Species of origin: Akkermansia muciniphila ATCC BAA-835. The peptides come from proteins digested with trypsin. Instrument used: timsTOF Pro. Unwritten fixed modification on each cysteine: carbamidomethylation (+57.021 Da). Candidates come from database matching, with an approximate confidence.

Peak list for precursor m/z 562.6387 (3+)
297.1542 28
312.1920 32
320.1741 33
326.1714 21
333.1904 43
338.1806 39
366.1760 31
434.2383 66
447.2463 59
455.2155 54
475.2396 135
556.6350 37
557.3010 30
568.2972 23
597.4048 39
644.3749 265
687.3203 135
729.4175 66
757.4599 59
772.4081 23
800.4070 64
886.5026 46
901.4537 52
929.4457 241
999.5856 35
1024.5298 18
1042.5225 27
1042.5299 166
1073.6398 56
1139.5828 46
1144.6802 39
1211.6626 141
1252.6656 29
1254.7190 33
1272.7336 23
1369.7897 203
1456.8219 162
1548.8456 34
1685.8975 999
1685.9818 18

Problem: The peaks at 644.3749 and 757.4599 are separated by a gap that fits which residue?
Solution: Taking the difference yields 113.0850, in agreement with leucine or isoleucine (L/I), residue mass 113.0841.

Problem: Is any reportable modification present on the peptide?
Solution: No.

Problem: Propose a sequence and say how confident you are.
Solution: HSLHPDIEIPITWK
Estimated probability: 0.99

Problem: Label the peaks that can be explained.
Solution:
mz,ion
312.19,int(PIT)
320.17,b3-H2O
326.17,int(PDI)
333.19,y2
338.18,b3
434.24,y3
447.25,a4
455.22,int(PDIE)
475.24,b4
556.64,precursor-H2O+++
568.30,int(PDIEI)
644.37,y5
687.32,b6
757.46,y6
772.41,a7
800.41,b7
886.50,y7
901.45,a8
929.45,b8
999.59,y8
1042.53,b9
1139.58,b10
1211.66,y10
1252.67,b11
1548.85,y13
1685.90,precursor
Probably mixed in: DISPQAPEHLLLVPR, charge 3, m/z 562.32; its peaks: y5 597.40, y9 1073.64, y10 1144.68, y11 1272.73, y12 1369.79, y13 1456.82